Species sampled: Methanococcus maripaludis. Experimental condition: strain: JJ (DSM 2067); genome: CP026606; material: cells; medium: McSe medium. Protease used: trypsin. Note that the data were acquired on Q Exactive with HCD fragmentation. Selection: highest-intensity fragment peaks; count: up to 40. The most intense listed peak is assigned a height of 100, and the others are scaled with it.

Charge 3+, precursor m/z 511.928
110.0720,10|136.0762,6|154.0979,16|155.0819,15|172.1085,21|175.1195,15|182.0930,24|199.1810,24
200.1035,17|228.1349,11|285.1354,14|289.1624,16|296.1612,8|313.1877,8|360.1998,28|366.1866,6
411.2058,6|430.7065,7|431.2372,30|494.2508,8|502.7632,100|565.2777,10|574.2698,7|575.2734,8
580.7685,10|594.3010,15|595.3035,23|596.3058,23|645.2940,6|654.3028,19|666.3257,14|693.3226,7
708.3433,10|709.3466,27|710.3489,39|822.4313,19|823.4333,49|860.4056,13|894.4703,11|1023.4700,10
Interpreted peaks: immonium H (110.0720), immonium Y (136.0762), y1 (175.1195), a2 (199.1810), y7²⁺ (430.7065), y5 (565.2777), y9²⁺ (580.7685), y10-H2O²⁺ (645.2940), y10²⁺ (654.3028), y6 (666.3257), y7 (860.4056), y8 (1023.4700)
Best match: IIFHYH(+57.02)TGTMTR
Reliability: strong
Alternative assignments: n/a
Chemical formula: C69H104N20O18S; Backbone bonds with an ion: 7 of 11; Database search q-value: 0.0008; Precursor neutral mass: 1532.762 Da; Order taken from the database: G8-T11